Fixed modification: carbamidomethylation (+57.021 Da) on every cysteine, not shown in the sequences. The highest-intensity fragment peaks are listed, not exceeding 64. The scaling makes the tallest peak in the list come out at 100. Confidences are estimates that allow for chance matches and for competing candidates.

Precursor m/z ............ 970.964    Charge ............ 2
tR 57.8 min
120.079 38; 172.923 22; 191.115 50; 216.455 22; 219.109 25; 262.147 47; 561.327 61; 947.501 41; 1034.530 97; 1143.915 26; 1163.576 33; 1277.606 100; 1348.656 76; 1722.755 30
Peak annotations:
262.147  y2 +SR
561.327  y5 +SLV
947.501  y9
1034.530  y10 +S
1163.576  y11 +E
1277.606  y12 +N
1348.656  y13 +A
219.109  b2 +AF
191.115  a2
120.079  F immonium
Peptide: AFTSGEANESSDAISLVSR (prob. 0.90)
Calculated monoisotopic mass: 1939.9123 Da; Intensity explained: 85%; Cleavages seen: 8 of 18; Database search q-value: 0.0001; Neutral mass: 1939.913 Da; Order not shown by the fragments: A1-F2, T3-E6, S11-I14, S15-V17, S18-R19

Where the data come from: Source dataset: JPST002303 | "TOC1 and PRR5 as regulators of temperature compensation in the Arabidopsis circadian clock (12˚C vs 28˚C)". Sample source (organism): Arabidopsis thaliana. Protein digestion was performed with trypsin. MS instrument: Orbitrap Exploris 480 | fragmentation: HCD.